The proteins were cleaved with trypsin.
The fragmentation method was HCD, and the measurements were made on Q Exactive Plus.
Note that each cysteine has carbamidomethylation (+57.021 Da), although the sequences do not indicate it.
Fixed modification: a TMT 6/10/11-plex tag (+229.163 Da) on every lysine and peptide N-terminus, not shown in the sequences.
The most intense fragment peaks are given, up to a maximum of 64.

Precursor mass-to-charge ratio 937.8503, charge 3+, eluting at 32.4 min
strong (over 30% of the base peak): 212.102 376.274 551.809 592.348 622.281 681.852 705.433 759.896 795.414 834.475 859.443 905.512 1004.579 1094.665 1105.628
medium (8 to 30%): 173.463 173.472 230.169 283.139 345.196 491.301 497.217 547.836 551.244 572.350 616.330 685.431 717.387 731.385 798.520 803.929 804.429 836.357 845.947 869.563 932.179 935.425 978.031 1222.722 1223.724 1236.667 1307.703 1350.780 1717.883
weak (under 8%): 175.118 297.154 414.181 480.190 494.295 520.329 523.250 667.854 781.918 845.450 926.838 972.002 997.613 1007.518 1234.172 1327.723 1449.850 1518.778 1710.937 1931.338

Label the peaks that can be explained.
[(175.12, "y1"), (230.17, "intact tag"), (297.15, "AQP internal"), (345.20, "b1"), (494.30, "b5(2+)"), (547.84, "y10(2+)"), (551.81, "b6(2+)"), (572.35, "y5"), (616.33, "b7(2+)"), (681.85, "b8(2+)"), (685.43, "y6"), (731.39, "b9(2+)"), (759.90, "b10(2+)"), (795.41, "b11(2+)"), (798.52, "y7"), (859.44, "b12(2+)"), (932.18, "precursor-NH3(3+)"), (972.00, "b14(2+)"), (997.61, "y9"), (1007.52, "b15(2+)"), (1094.67, "y10"), (1222.72, "y11"), (1223.72, "y11 isotope"), (1234.17, "y21(2+)"), (1350.78, "y13"), (1449.85, "y14"), (1518.78, "b10"), (1717.88, "b12")]

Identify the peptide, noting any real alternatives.
DGEKVDEMVGAQPQALLGLLNR
How sure: 99%
Could also be: nothing close

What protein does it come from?
Thioredoxin (CTHT_0037020, G0S7P1, Chaetomium thermophilum), residues 84 to 105.

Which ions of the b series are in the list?
b1, b5, b6, b7, b8, b9, b10, b11, b12, b14 and b15.